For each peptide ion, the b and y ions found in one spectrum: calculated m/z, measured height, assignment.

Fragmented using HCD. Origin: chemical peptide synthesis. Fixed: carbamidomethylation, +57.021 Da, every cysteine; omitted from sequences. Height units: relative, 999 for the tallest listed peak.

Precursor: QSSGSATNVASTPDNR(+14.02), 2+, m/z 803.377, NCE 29
189.135   40 y1; 216.098   120 b2; 303.178   340 y2; 447.183   40 b5; 515.257   559 y4;
616.305   240 y5; 703.337   569 y6; 774.374   999 y7; 832.380   40 b9; 873.442   280 y8;
987.485   320 y9; 1088.533   400 y10; 1159.570   250 y11; 1246.602   50 y12; 1303.624   170 y13;
1390.656   150 y14

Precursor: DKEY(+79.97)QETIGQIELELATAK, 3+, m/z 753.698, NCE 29
147.113   120 y1; 319.198   250 y3; 390.235   130 y4; 487.679   310 b7++; 503.319   120 y5;
544.221   100 b8++; 572.732   100 b9++; 632.361   350 y6; 745.445   460 y7; 873.303   140 b6;
874.488   999 y8; 974.350   589 b7; 987.572   599 y9; 1087.434   120 b8; 1144.456   150 b9;
1172.652   460 y11; 1272.514   340 b10

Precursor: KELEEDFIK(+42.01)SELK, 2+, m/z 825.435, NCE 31
147.113   775 y1; 258.145   650 b2; 260.197   650 y2; 371.229   575 b3; 389.239   125 y3;
476.271   999 y4; 500.271   350 b4; 646.377   949 y5; 744.341   425 b6; 759.461   225 y6;
891.409   375 b7; 906.529   575 y7; 1004.494   600 b8; 1021.556   750 y8; 1150.599   825 y9;
1174.599   175 b9; 1279.642   700 y10; 1390.674   150 b11; 1392.726   925 y11; 1503.758   200 b12;
1521.768   474 y12

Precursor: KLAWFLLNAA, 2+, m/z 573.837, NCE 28
161.092   669 y2; 242.186   80 b2; 275.135   330 y3; 313.223   190 b3; 380.231   110 b6++;
388.219   110 y4; 436.773   130 b7++; 493.795   220 b8++; 499.303   360 b4; 501.303   70 y5;
529.313   569 b9++; 646.371   420 b5; 648.372   70 y6; 759.455   999 b6; 834.451   30 y7;
872.539   859 b7; 986.582   819 b8; 1057.619   90 b9

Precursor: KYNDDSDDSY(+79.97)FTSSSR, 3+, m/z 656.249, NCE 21
136.074   30 imm Y; 175.119   30 y1; 262.151   60 y2; 269.135   140 y5++; 342.669   330 y6++;
349.183   230 y3; 436.215   729 y4; 464.184   30 y7++; 507.700   260 y8++; 520.694   50 b9++;
537.263   929 y5; 565.214   110 y9++; 636.262   30 b5; 642.209   190 b10++; 684.331   999 y6;
715.743   170 b11++; 766.267   240 b12++; 838.321   130 b7; 927.361   170 y7; 953.348   380 b8;
1040.380   170 b9; 1283.410   480 b10; 1430.478   40 b11

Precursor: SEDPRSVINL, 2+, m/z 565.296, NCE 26
132.102   140 y1; 217.082   340 b2; 246.145   529 y2; 332.109   200 b3; 359.229   60 y3;
386.185   50 b7++; 399.745   20 y7++; 442.727   50 b8++; 499.749   190 b9++; 585.263   20 b5;
672.295   20 b6; 771.363   360 b7; 798.483   440 y7; 884.447   999 b8; 913.510   220 y8;
998.490   290 b9

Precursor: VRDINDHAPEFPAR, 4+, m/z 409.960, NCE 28
172.108   300 y3++; 175.119   200 y1; 245.642   10 y4++; 246.156   200 y2; 343.209   999 y3;
371.204   20 b3; 425.712   400 b7++; 461.230   649 b8++; 462.738   20 y8++; 484.288   20 b4;
490.277   70 y4; 509.757   130 b9++; 574.278   779 b10++; 633.815   30 y11++; 647.812   30 b11++;
713.358   120 b6; 850.417   60 b7; 921.454   150 b8

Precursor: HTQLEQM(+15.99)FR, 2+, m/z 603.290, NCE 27
239.114   999 b2; 534.761   100 y8++; 597.281   200 y4; 726.324   200 y5; 839.408   300 y6;
967.467   699 y7; 1068.514   500 y8

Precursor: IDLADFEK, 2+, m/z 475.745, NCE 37
147.113   370 y1; 229.118   999 b2; 276.155   430 y2; 342.202   40 b3; 423.224   769 y3;
538.251   509 y4; 609.288   629 y5; 722.372   589 y6; 837.399   679 y7

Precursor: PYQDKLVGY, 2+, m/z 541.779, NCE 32
182.081   959 y1; 239.103   999 y2; 261.123   789 b2; 338.171   150 y3; 373.198   190 b6++;
389.182   340 b3; 411.721   10 y7++; 422.732   230 b7++; 451.243   80 b8++; 493.253   60 y8++;
504.209   320 b4; 579.350   210 y5; 632.304   440 b5; 694.377   390 y6; 745.388   579 b6;
822.436   669 y7; 844.456   390 b7; 901.478   140 b8; 985.499   609 y8

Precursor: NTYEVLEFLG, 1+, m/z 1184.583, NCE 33
216.098   300 b2; 379.161   230 b3; 508.204   999 b4; 607.272   430 b5; 720.356   200 b6;
849.399   180 b7

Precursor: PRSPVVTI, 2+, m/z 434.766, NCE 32
132.102   290 y1; 219.627   30 b4++; 233.150   609 y2; 254.161   90 b2; 269.161   70 b5++;
318.695   30 b6++; 332.218   10 y3; 341.193   60 b3; 369.219   60 b7++; 438.246   20 b4;
537.314   799 b5; 636.383   999 b6; 737.430   230 b7; 771.472   30 y7